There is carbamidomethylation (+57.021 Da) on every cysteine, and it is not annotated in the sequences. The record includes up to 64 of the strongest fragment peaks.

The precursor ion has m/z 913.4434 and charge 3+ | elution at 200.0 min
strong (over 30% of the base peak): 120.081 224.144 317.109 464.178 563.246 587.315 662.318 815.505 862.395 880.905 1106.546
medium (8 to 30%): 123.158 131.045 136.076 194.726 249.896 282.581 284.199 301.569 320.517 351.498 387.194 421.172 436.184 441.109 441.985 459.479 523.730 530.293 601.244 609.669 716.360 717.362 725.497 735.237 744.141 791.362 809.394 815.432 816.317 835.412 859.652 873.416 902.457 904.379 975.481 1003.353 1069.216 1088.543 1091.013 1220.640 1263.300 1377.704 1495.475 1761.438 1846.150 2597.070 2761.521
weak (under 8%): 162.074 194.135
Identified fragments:
immonium F 120.081
b1 131.045
b3 317.109
a4 436.184
b4 464.178
y5 530.293
b5 563.246
y6 587.315
b6 662.318
y7 716.360
b7 791.362
y8 815.432
b8 862.395
y18-H2O^2 873.416
y9 902.457
b9 975.481
y22^2 1088.543
y11 1106.546
y14 1377.704
Best match: (carb)-SADFVVEAIGDDVGTLGFSVEGPSQAK
Assignment confidence: 0.99
Formula: C119H184N30O44 | Theoretical neutral mass: 2737.3083 Da | Explained intensity: 55% | Backbone bonds with an ion: 15 of 26 | Source protein: Filamin-A (FLNA, P21333) | Precursor neutral mass: 2737.308 Da | Order not shown by the fragments: A2-D3, G10-V13, G14-L16, G17-F18, P23-K27

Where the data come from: This one is from Homo sapiens. Sample conditions: material: cells; strain: 143B.TK- and its rho0 derivative (mixed); method: SILAC labelling, Q Exactive; silac mix: rho0 cells versus parental 143B.TK- cells. Digestion was done with trypsin. Precursors were fragmented using HCD.